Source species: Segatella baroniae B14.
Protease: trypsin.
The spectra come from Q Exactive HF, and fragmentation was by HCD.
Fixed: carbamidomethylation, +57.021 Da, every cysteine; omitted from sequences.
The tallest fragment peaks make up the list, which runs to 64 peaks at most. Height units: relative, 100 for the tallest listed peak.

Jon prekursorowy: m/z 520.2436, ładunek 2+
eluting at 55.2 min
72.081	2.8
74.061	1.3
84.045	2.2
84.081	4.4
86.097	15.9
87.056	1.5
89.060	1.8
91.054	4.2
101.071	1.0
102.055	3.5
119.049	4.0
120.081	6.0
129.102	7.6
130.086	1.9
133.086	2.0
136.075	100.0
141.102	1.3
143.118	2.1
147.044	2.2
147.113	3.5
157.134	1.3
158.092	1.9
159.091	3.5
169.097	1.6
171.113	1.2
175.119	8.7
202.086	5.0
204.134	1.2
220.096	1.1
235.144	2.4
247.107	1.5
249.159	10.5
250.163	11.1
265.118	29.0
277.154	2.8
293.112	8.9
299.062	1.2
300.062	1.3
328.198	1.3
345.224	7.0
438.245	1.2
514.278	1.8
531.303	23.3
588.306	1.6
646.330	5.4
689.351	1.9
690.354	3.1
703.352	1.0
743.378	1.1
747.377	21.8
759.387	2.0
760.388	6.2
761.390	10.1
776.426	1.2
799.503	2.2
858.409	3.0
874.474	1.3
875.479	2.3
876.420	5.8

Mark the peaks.
74.061 is Imm-T, 84.045 is Imm-E-H2O, 86.097 is Imm-L/I, 102.055 is Imm-E, 136.075 is Imm-Y, 143.118 is internal GL-CO, 158.092 is y1-NH3, 159.091 is Imm-W, 171.113 is internal GL, 175.119 is y1, 265.118 is a2, 293.112 is b2, 328.198 is y3-NH3, 345.224 is y3, 514.278 is y4-NH3, 531.303 is y4, 646.330 is y5, 747.377 is y6, 858.409 is y7-H2O, 876.420 is y7

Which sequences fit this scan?
YETDWGLR
Assignment confidence: confident
Also possible: none in contention